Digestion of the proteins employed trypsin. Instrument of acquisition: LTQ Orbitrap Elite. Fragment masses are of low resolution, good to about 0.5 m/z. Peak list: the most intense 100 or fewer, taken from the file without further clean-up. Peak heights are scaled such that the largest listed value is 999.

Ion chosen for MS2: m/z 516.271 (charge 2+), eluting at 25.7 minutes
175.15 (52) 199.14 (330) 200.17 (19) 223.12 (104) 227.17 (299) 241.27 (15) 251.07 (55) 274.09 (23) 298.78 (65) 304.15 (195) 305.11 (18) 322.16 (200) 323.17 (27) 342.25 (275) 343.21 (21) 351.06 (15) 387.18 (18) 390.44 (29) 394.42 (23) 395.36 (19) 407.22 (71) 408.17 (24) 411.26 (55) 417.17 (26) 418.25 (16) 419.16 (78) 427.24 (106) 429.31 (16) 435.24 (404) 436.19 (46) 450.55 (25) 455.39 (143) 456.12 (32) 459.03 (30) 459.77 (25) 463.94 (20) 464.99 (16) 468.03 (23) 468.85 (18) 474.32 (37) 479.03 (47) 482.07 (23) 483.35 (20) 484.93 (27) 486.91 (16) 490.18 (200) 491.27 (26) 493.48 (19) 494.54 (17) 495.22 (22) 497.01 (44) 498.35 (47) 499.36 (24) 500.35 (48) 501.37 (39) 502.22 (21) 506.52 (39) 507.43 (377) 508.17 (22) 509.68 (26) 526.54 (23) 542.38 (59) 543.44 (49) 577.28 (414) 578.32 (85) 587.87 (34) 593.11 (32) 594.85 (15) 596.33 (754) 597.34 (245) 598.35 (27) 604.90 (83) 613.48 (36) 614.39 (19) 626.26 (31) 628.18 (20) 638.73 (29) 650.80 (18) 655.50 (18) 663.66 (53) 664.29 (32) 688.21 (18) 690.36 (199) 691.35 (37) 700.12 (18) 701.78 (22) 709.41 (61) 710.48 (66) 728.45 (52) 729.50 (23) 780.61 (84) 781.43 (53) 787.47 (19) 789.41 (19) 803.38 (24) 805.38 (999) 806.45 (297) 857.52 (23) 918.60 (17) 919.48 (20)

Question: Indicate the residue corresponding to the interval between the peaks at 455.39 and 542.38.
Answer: The separation is 86.99, consistent with serine (S) at residue mass 87.03.

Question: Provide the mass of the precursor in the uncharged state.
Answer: M = (m/z − 1.00728) × 2 = 1030.527 Da.

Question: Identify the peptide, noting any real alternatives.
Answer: LLDLSADER (99%)

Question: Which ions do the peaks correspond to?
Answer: y1 175.15, a2 199.14, b2 227.17, y2 304.15, b3 342.25, y3 419.16, b4 455.39, y4 490.18, y4 M+1 491.27, precursor-18^2+ 507.43, b5 542.38, y5 577.28, y5 M+1 578.32, b6 613.48, b6 M+1 614.39, y6 690.36, y6 M+1 691.35, b7-18 710.48, b7 728.45, b7 M+1 729.50, y7 805.38, y7 M+1 806.45, b8 857.52

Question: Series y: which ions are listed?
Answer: y1, y2, y3, y4, y5, y6 and y7.